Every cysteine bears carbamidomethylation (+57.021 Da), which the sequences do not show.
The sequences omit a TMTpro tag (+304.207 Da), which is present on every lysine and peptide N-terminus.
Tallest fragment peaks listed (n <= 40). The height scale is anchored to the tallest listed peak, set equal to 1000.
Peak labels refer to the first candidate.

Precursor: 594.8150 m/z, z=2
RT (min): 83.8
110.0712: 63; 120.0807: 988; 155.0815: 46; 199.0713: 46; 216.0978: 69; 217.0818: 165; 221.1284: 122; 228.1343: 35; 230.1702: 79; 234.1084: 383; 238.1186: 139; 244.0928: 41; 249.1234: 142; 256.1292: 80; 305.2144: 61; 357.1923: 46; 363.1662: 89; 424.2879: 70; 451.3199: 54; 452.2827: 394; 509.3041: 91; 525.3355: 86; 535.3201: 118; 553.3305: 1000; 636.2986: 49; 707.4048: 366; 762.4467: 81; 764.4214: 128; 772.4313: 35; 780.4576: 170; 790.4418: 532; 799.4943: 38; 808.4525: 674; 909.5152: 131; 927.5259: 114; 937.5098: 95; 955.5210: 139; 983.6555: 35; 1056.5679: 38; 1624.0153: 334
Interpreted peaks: 234.11 (y(2) +TN), 636.30 (y(6)), 452.28 (b(1) +F), 553.33 (b(2) +T), 707.40 (b(4) +PG), 808.45 (b(5) +T), 955.52 (b(6) +F), 1056.57 (b(7) +T), 216.10 (y(2)-H2O), 217.08 (y(2)-NH3), 363.17 (y(3)-H2O), 535.32 (b(2)-H2O), 790.44 (b(5)-H2O), 937.51 (b(6)-H2O), 424.29 (a(1)), 525.34 (a(2)), 780.46 (a(5)), 927.53 (a(6)), 155.08 (int PG), 221.13 (int TF-CO), 238.12 (int TPG-H2O), 249.12 (int TF), 256.13 (int TPG), 120.08 (F immonium), 305.21 (intact tag)
Putative peptide: FTPGTFTN, confident
Precursor error: +0.6 ppm
Explained intensity: 83%
Cleavages seen: 6 of 7
Precursor neutral mass: 1187.615 Da
Specificity: one end was not made by the enzyme
Order not shown by the fragments: P3-G4

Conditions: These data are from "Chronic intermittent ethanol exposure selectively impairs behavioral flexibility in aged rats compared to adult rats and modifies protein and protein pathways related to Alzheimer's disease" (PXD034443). Origin (species): Rattus norvegicus. Recorded for this sample: material: hippocampus; time: young adult (8 weeks old at start); tmt mix: ethanol gavage and water gavage rats; fraction: 8. The protein sample was treated with trypsin for digestion. Acquisition was done on Q Exactive HF.